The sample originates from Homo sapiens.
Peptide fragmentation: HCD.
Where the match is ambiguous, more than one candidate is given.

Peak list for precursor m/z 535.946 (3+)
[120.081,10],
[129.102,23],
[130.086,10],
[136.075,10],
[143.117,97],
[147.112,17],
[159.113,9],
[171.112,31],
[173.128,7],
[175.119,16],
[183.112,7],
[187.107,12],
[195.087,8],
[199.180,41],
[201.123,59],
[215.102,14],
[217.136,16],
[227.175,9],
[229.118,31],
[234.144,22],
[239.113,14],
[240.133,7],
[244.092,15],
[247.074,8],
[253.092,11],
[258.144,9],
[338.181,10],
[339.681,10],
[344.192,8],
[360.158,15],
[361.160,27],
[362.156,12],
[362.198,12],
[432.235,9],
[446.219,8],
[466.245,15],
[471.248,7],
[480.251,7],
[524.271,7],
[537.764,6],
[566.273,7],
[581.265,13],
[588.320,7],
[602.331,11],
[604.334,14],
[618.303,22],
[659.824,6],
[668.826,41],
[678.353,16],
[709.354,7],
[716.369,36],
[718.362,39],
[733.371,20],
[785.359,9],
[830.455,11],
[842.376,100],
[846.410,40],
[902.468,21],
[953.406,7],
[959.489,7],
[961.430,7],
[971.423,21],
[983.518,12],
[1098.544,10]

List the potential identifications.
GLVTHDHLEEIQSK
How sure: near certain

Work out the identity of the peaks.
- 143.117: a2
- 668.826: y11^2
- 718.362: y12^2
- 171.112: b2
- 129.102: y1-18
- 234.144: y2
- 618.303: y10^2
- 733.371: y6
- 147.112: y1
- 604.334: y5
- 362.198: y3
- 983.518: y8
- 130.086: y1-17
- 1098.544: y9
- 446.219: y11^3
- 344.192: y3-18
- 709.354: y12-18^2
- 566.273: b10^2
- 659.824: y11-18^2
Probably mixed in: VEGGFDQYR [z=2] - y1 175.119, b2 229.118, y2 338.181, y4 581.265, y6 785.359, y7 842.376, y8 971.423